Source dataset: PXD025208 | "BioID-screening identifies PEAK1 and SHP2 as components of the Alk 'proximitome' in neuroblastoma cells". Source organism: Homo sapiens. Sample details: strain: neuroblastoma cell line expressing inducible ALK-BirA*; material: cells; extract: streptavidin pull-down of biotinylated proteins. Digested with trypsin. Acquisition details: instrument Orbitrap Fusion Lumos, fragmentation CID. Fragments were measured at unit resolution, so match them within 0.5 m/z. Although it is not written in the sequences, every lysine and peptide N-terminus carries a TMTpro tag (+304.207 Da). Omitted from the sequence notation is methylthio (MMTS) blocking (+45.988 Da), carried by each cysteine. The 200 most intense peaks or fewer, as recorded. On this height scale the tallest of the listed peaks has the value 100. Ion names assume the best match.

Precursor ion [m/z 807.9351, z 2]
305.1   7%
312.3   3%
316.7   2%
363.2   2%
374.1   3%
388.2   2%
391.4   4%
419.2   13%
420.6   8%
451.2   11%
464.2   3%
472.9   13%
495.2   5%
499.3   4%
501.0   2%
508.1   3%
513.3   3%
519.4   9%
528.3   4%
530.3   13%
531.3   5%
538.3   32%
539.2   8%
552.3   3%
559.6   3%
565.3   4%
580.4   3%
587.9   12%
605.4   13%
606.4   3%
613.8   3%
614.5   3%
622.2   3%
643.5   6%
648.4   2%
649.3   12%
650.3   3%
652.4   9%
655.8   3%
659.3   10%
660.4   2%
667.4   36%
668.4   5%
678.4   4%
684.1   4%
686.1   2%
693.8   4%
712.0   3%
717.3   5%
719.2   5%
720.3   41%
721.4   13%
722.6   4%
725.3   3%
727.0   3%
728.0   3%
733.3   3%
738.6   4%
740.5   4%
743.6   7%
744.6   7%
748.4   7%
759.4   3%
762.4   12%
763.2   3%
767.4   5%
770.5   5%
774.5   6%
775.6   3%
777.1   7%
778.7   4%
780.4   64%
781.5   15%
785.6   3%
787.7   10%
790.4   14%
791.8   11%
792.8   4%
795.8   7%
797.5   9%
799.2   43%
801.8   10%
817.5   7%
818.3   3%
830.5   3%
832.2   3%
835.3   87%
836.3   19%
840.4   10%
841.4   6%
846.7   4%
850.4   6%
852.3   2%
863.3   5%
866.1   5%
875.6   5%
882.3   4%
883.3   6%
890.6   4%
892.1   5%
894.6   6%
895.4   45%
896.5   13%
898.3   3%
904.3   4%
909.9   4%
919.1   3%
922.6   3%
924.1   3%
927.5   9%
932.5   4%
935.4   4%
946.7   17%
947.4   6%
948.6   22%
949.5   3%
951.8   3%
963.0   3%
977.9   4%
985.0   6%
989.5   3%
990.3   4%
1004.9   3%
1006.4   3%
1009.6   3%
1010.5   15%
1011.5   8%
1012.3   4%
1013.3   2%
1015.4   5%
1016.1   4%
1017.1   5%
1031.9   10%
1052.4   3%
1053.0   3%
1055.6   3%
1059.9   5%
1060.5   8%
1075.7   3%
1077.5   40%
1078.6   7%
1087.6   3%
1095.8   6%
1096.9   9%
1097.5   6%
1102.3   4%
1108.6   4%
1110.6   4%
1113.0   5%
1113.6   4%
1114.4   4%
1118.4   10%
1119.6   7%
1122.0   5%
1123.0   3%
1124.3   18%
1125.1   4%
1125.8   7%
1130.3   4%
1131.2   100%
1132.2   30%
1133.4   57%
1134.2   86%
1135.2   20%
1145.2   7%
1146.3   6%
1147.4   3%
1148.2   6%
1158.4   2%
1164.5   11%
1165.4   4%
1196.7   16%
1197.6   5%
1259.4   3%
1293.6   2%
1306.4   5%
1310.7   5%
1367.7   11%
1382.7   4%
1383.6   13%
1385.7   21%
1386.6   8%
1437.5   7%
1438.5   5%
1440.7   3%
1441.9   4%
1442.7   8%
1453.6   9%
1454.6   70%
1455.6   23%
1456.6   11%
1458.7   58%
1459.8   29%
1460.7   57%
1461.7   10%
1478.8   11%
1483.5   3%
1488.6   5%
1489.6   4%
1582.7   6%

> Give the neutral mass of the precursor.
From (m/z − 1.00728) × 2 we get 1613.856 Da.

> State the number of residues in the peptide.
Residues: 8.

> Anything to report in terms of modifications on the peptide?
No reportable modification.

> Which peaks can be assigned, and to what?
419.2 b1 | 451.2 y1 | 538.3 y2 | 539.2 y2 iso1 | 605.4 b2 | 606.4 b2 iso1 | 649.3 y3-H2O | 667.4 y3 | 668.4 y3 iso1 | 720.3 b3 | 721.4 b3 iso1 | 780.4 y4 | 781.5 y4 iso1 | 799.2 parent-H2O++ | 835.3 b4 | 836.3 b4 iso1 | 895.4 y5 | 896.5 y5 iso1 | 948.6 b5 | 949.5 b5 iso1 | 1010.5 y6 | 1011.5 y6 iso1 | 1060.5 b6-NH3 | 1077.5 b6 | 1078.6 b6 iso1 | 1164.5 b7 | 1165.4 b7 iso1

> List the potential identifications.
1. NWDDIESK	firm

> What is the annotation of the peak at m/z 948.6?
The signal at m/z 948.6 corresponds to b5, namely the first 5 residues (NWDDI), charge 1+.

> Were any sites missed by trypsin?
The peptide contains none.

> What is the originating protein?
Centrosomal protein of 170 kDa (CEP170, Q5SW79), residues 1449 to 1456; it is shared, with other genes numbering 1.